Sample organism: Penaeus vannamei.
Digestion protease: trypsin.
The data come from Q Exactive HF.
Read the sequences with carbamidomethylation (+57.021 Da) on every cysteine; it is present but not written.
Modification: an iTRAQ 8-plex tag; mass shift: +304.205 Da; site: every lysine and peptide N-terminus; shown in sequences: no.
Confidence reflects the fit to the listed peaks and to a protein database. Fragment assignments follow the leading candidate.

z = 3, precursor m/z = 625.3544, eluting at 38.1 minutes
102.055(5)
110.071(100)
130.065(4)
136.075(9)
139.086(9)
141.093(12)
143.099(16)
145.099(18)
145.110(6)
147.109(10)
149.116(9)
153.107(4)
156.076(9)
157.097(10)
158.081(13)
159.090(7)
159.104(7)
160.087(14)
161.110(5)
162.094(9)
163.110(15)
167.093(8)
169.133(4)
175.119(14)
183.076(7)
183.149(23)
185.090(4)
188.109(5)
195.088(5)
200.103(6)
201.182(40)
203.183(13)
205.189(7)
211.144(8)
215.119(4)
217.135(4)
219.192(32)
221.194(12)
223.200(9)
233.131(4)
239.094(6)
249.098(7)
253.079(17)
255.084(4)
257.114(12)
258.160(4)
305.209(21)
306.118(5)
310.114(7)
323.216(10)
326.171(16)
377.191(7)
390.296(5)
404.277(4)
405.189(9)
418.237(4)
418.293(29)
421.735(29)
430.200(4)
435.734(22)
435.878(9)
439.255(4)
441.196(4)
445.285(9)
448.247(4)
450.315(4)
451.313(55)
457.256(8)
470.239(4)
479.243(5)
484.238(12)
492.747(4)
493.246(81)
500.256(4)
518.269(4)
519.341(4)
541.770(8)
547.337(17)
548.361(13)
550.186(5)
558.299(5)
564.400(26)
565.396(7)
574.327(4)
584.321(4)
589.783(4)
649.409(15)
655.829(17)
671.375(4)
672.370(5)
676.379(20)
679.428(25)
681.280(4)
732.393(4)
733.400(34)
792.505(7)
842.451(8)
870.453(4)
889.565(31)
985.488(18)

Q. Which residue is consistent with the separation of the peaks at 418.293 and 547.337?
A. The peaks are 129.044 apart, matching glutamate (E) with residue mass 129.043.

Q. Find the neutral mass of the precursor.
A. First m/z − 1.00728, then × 3: 1873.041 Da.

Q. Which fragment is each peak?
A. y1 at 451.31, y2 at 564.40, y3 at 679.43, y4 at 792.51, y5 at 889.57, y5^2 at 445.29, b1 at 418.29, b2 at 547.34, b3 at 676.38, b4 at 733.40, b5 at 870.45, b5^2 at 435.73, b6 at 985.49, b6^2 at 493.25, b7^2 at 541.77, b9^2 at 655.83, b6-H2O^2 at 484.24, a1 at 390.30, a2 at 519.34, int(GH-CO) at 167.09, int(PL-CO) at 183.15, int(GH) at 195.09, int(PL) at 211.14, int(GHD) at 310.11, int(DPL) at 326.17, int(PLDL) at 439.26, int(DPLD) at 441.20, imm(E) at 102.06, imm(H) at 110.07, intact tag at 305.21

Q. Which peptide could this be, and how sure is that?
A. LEEGHDPLDLK
Conf.: 99%